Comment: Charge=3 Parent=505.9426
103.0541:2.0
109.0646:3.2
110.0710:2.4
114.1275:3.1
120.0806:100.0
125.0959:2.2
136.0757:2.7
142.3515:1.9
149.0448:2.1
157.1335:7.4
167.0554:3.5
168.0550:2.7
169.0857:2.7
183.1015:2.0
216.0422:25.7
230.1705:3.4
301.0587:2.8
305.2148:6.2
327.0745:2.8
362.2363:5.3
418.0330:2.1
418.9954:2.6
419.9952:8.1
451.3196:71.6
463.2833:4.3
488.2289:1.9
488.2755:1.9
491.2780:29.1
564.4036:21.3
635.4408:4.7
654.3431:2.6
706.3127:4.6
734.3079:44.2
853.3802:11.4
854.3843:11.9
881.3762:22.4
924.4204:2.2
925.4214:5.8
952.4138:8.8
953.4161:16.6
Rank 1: [TMTpro]-GEY[Phospho]FAIK[TMTpro]
Confidence in the match: confident, 99%
Also possible: none
Modifications: a TMTpro tag on the N-terminus, phosphorylation on Y3 and a TMTpro tag on K7
Formula: C56[13C]14H109N10[15N]4O20P
Calculated mass: 1514.8031 Da
Precursor mass error: +1.9 ppm
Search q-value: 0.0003
Source protein: Protein kinase C delta type (PRKCD, Q05655)
Protein positions: 372-378
Measured neutral mass: 1514.806 Da
Residues the ladder does not order: none
Peak annotations:
451.32	y1+ +K[TMTpro]
564.40	y2+ +I
635.44	y3+ +A
362.24	b1+ +[TMTpro]-G
491.28	b2+ +E
734.31	b3+ +Y[Phospho]
881.38	b4+ +F
952.41	b5+ +A
463.28	a2+
706.31	a3+
853.38	a4+
924.42	a5+
120.08	immonium F
136.08	immonium Y
216.04	immonium Y(ph)
305.21	whole tag
854.38	a4+ isotope

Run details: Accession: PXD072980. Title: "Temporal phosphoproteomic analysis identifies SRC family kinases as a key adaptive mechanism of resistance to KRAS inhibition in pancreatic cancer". The sample derives from Homo sapiens. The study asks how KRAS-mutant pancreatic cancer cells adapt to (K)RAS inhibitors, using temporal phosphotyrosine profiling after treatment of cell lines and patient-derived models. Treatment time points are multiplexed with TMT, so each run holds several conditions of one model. Enzyme: trypsin. Which instrument and fragmentation? Orbitrap Exploris 480 and HCD.